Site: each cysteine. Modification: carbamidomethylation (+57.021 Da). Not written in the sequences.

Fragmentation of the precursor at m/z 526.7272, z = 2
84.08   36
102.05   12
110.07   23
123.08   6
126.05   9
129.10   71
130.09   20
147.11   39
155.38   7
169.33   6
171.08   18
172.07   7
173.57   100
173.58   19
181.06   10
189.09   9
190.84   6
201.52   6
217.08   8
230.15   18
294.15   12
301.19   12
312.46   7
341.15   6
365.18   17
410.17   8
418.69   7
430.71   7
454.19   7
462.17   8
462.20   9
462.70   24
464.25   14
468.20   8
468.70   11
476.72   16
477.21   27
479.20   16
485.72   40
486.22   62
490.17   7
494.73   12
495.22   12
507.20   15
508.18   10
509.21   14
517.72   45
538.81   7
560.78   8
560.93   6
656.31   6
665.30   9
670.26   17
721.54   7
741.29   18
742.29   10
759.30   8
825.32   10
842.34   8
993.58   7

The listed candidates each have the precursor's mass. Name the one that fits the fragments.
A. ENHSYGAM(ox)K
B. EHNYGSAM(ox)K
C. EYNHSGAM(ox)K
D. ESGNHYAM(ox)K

The answer is ESGNHYAM(ox)K, option D. The number of matched b and y ions is 6 for A, 5 for B, 5 for C and 8 for D.

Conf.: 0.99
Matched peaks: 129.10 y1-H2O+, 517.72 precursor-H2O++, 147.11 y1+, 84.08 K-NH3 immonium, 110.07 H immonium, 130.09 y1-NH3+, 741.29 b7-H2O+, 230.15 y2-CH4SO+, 670.26 b6-H2O+, 365.18 y3+, 507.20 b5-H2O+, 464.25 y4-CH4SO+, 301.19 y3-CH4SO+, 102.05 a1+, 495.22 precursor-CH4SO++ 13C, 294.15 y2+, 494.73 precursor-CH4SO++, 742.29 b7-H2O+ 13C, 508.18 b5-NH3+, 462.20 y8++, 665.30 y5+, 189.09 a2+, 410.17 y7-NH3++, 842.34 b8-CH4SO+, 759.30 b7+, 217.08 b2+, 418.69 y7++